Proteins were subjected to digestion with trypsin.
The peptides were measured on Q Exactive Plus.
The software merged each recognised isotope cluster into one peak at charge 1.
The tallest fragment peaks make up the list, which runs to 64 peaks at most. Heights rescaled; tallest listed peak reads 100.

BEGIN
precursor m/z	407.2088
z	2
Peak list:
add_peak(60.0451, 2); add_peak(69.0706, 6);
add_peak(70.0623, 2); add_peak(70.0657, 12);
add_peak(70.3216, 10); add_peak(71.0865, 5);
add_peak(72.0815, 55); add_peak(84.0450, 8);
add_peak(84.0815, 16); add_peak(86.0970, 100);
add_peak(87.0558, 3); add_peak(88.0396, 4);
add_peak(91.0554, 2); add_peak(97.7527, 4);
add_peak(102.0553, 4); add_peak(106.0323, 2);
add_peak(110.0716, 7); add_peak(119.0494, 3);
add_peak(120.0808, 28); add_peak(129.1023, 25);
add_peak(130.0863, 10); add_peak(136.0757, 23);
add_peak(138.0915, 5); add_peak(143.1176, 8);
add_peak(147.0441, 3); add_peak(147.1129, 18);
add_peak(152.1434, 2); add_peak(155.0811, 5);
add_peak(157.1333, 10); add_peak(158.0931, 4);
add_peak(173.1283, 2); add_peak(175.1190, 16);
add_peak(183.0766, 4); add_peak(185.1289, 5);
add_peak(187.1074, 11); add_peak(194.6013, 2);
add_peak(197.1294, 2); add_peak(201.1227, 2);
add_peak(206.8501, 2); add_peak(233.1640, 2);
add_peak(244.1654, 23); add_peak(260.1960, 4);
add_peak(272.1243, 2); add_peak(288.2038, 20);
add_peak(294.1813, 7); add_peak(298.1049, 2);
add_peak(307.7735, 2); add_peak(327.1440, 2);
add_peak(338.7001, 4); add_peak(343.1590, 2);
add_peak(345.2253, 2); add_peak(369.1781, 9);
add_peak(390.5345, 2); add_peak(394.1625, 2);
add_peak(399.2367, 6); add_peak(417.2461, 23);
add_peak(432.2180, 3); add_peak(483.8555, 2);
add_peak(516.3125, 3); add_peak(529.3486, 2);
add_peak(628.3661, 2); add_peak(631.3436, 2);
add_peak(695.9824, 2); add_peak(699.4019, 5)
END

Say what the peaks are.
72.0815 (Imm-V); 84.0450 (a(1)); 86.0970 (Imm-L/I); 88.0396 (Imm-D); 102.0553 (Imm-E); 155.0811 (a(2)); 158.0931 (y(1)-NH3); 175.1190 (y(1)); 183.0766 (b(2)); 288.2038 (y(2)); 298.1049 (b(3)); 399.2367 (y(3)-H2O); 417.2461 (y(3)); 516.3125 (y(4)); 631.3436 (y(5))

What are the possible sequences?
(pyro)-QADVEIR, probability 99%

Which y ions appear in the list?
y1, y2, y3, y4 and y5.

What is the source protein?
Transporter (BKM63_07285, A0A1J7BVM6), residues 336 to 342; number of other genes with the same peptide: 1.